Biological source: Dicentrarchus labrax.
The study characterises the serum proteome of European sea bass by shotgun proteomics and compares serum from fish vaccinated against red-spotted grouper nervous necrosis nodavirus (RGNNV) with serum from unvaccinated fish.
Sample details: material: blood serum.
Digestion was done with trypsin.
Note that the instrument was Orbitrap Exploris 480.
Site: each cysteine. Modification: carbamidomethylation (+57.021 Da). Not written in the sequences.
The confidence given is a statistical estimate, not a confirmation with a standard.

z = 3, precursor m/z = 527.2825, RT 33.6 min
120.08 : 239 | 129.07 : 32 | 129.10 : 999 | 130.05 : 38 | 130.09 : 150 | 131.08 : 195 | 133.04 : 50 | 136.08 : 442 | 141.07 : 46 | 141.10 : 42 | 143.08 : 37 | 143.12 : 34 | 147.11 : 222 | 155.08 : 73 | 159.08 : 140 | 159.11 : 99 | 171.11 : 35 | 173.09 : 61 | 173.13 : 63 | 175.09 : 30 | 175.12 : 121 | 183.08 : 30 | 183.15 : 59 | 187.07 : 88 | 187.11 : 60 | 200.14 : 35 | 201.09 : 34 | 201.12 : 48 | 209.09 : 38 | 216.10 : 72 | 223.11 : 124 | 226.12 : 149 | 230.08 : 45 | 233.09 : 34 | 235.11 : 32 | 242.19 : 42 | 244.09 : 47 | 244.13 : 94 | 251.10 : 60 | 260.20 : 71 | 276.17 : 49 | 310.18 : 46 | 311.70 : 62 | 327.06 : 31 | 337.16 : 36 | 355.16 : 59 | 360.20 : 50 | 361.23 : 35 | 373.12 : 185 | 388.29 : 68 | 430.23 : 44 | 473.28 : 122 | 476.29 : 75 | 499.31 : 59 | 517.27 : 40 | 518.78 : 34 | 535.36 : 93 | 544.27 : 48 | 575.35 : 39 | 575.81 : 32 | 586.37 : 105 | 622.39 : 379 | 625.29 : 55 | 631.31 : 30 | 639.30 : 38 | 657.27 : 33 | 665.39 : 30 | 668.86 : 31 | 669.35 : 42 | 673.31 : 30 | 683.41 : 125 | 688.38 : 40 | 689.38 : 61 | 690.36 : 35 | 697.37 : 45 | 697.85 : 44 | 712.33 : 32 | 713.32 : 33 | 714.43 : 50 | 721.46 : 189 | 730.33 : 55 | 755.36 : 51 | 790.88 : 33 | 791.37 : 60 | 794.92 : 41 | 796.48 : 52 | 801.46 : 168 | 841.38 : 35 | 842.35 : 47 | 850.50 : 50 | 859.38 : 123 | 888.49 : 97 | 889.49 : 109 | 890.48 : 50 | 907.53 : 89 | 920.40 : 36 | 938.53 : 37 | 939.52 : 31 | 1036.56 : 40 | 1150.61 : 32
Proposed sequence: DKSVNEGEVSFKLK
Estimated probability: 99%
PTMs: none
Calculated monoisotopic mass: 1578.8253 Da
Error: +0.2 ppm
Matched intensity: 44%
Bond coverage: 11 of 13
Neutral mass: 1578.826 Da
Stretches of unproven order: D1-K2, S3-V4
Peak annotations: y1-H2O = 129.10; y5 = 622.39; imm F = 120.08; y1 = 147.11; y6 = 721.46; y1-NH3 = 130.09; b2-H2O = 226.12; b8 = 859.38; b2 = 244.13; y4 = 535.36; y8 = 907.53; internal SFKL = 476.29; y2 = 260.20; y3 = 388.29; y5++ = 311.70; b7 = 730.33; y7 = 850.50; b5 = 544.27; b8-NH3 = 842.35; b4 = 430.23; y12++ M+1 = 669.35; y2-H2O = 242.19; y9 = 1036.56; b6++ = 337.16; y6++ = 361.23; b8-H2O = 841.38; y10 = 1150.61; b7-H2O = 712.33; y10++ = 575.81; y12++ = 668.86; b6 = 673.31
Likely co-fragmented peptide: YSSQLLNAR, 2+, precursor 526.28. Ions: y1 = 175.12; b2 = 251.10; y3 = 360.20; y4 = 473.28; y5 = 586.37; y7 = 801.46; y8 = 888.49